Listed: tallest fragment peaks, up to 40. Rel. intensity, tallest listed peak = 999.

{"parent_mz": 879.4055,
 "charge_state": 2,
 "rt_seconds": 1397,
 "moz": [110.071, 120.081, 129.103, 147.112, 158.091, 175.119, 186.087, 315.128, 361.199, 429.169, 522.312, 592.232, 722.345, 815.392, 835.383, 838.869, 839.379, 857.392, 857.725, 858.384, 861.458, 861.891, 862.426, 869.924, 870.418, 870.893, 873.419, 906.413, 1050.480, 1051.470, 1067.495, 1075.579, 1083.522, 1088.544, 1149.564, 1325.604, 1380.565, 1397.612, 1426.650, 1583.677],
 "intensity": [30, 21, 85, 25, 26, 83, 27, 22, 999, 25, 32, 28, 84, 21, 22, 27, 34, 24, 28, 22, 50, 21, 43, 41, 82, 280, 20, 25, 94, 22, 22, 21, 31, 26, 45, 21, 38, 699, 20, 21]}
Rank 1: NAENYVGSAYRGDWR (high)
Formula: C76H108N24O25 | Error: +2.7 ppm | Intensity explained: 78% | Bonds covered: 8 of 14 | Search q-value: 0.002 | Protein match: Tungsten-containing formylmethanofuran dehydrogenase 2 subunit C (fwdC, P0CW43) | Position in protein: 128-142 | Taxon: Methanococcus maripaludis | Cleavage: one end was not made by the enzyme | Residues the ladder does not order: N1-A2, G7-A9, Y10-D13
Labelled peaks:
y1	175.119
y2	361.199
y9	1067.495
y12++	722.345
b2	186.087
b3	315.128
b4	429.169
b5	592.232
b9	906.413
b13	1397.612
b14	1583.677
y6-NH3	835.383
y9-NH3	1050.480
y10-NH3	1149.564
y12-NH3	1426.650
b13-NH3	1380.565
a2	158.091
parent-NH3++	870.893

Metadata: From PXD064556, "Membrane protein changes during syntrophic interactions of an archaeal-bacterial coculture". Organisms in this study: Nitratidesulfovibrio vulgaris str. Hildenborough and Methanococcus maripaludis S2. Sample details: treatment: monoculture; material: whole cells; medium: CCMA medium, anaerobic, 37 °C; time: stationary phase. Protease for the digest: trypsin. MS instrument: Orbitrap Exploris 480 | fragmentation: HCD.